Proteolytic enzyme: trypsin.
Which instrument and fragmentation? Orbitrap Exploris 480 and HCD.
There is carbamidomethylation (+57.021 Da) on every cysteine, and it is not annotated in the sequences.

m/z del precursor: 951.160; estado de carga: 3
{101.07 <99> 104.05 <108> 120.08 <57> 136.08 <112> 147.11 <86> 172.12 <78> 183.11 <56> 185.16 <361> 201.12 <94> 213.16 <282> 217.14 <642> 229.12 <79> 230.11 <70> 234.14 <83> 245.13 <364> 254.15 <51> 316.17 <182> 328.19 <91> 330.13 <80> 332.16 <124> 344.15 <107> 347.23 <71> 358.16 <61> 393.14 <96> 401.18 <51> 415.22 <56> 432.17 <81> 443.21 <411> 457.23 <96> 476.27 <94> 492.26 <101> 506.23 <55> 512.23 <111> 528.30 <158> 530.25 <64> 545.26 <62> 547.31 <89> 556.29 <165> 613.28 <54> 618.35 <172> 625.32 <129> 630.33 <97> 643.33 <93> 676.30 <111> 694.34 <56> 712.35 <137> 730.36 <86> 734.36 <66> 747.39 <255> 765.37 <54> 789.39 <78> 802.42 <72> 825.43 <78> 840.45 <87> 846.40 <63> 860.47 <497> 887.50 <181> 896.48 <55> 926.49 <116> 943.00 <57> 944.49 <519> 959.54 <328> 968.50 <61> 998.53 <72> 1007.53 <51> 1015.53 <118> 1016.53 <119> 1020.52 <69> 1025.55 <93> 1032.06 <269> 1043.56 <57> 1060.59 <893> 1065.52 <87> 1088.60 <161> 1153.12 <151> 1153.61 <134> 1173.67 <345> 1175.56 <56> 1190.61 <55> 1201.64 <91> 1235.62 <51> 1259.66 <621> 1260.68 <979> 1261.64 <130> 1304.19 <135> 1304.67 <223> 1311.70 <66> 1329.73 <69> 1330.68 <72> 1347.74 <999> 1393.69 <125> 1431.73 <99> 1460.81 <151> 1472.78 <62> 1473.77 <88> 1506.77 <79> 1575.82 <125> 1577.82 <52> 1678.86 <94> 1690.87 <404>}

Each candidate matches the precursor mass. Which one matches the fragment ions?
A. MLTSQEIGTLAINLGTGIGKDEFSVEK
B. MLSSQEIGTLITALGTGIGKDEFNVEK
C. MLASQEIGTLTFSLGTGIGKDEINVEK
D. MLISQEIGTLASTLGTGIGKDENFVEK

B, namely MLSSQEIGTLITALGTGIGKDEFNVEK. Ion types: b and y; matched: 3 for A, 19 for B, 6 for C and 8 for D.

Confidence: 0.99
Ion assignments:
- immonium Q, 101.07
- immonium M, 104.05
- immonium F, 120.08
- y1, 147.11
- a2, 217.14
- b2, 245.13
- b3, 332.16
- b4-H2O, 401.18
- internal SSQE, 432.17
- b6, 676.30
- y6, 765.37
- b7, 789.39
- b8, 846.40
- y17 2+, 896.48
- y18-NH3 2+, 944.49
- y20 2+, 1032.06
- y9, 1065.52
- y21 2+, 1088.60
- y22 2+, 1153.12
- y11, 1235.62
- y24 2+, 1260.68
- y25 2+, 1304.19
- y13, 1393.69
- y14, 1506.77
- y15, 1577.82
- y16, 1678.86
Apparently also in the isolation window: IVDDLSSLTVLEAAELSK, 2+, precursor 952.02. Ions: b2 213.16, y2 234.14, b3 328.19, y3 347.23, b4 443.21, y4 476.27, y5 547.31, y6 618.35, b6 643.33, b7 730.36, y7 747.39, y8 860.47, y9 959.54, y10 1060.59, y11 1173.67, y13 1347.74, y16 1690.87